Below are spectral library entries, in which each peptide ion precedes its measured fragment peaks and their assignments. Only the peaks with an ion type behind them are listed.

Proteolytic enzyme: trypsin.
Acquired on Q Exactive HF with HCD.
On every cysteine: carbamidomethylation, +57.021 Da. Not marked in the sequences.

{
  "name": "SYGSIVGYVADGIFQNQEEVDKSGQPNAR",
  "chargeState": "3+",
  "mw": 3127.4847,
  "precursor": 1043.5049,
  "mzs": [120.081, 136.076, 175.119, 223.108, 251.103, 308.124, 320.162, 377.144, 395.156, 457.252, 480.246, 490.228, 508.238, 589.298, 642.332, 729.363, 857.461, 923.938, 972.485, 1008.992, 1066.509, 1071.553, 1102.027, 1151.561, 1200.596, 1233.090, 1253.084, 1261.603, 1311.138, 1329.639, 1571.739, 1699.805, 1846.871],
  "intensities": [18.6, 46.2, 19.9, 61.0, 37.9, 29.5, 21.0, 60.6, 37.1, 70.6, 21.6, 46.6, 15.4, 14.6, 27.5, 43.9, 42.4, 36.2, 36.5, 64.8, 30.0, 19.4, 67.6, 46.9, 22.4, 25.9, 14.8, 100.0, 58.4, 20.3, 27.9, 15.7, 25.6],
  "ann": ["immonium F", "immonium Y", "y1", "a2", "b2", "b3", "internal-VGY", "b4-H2O", "b4", "y4", "a5", "b5-H2O", "b5", "b6-H2O", "y6", "y7", "y8", "y16^2", "y9", "y18^2", "y19^2", "y10", "y20^2", "y21^2", "y11", "y22^2", "y23-NH3^2", "y23^2", "y24^2", "y12", "y14", "y15", "y16"]
}
Chance of being right: 0.99